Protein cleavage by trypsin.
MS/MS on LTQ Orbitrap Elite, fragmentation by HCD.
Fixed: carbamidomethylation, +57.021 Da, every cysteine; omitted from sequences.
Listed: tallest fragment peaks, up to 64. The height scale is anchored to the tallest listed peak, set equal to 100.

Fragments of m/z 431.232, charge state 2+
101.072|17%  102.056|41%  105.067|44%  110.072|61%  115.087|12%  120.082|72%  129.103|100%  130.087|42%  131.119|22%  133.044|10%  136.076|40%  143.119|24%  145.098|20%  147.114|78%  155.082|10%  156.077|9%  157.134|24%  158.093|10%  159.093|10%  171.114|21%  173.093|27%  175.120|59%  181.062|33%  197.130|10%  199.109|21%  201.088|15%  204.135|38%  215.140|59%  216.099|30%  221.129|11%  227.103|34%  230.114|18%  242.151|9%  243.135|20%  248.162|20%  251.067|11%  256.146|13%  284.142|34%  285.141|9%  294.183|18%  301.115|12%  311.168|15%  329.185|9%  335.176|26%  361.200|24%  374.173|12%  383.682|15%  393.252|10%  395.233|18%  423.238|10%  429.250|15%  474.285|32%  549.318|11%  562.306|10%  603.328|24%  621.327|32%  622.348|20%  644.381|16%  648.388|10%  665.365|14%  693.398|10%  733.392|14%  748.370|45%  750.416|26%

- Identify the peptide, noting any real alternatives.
  LGENIGMK
ID confidence: 0.98

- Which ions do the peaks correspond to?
  y1 = 147.114 | y3 = 335.176 | y5 = 562.306 | y7 = 748.370 | b2 = 171.114 | y1-H2O = 129.103 | y1-NH3 = 130.087 | a2 = 143.119 | imm E = 102.056

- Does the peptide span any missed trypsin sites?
  None present.

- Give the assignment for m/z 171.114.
  The signal at m/z 171.114 is annotated b2: the first 2 residues (LG), charge 1+.

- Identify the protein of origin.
  Elongation factor 3 (CEF3, P25997), residues 823 to 830.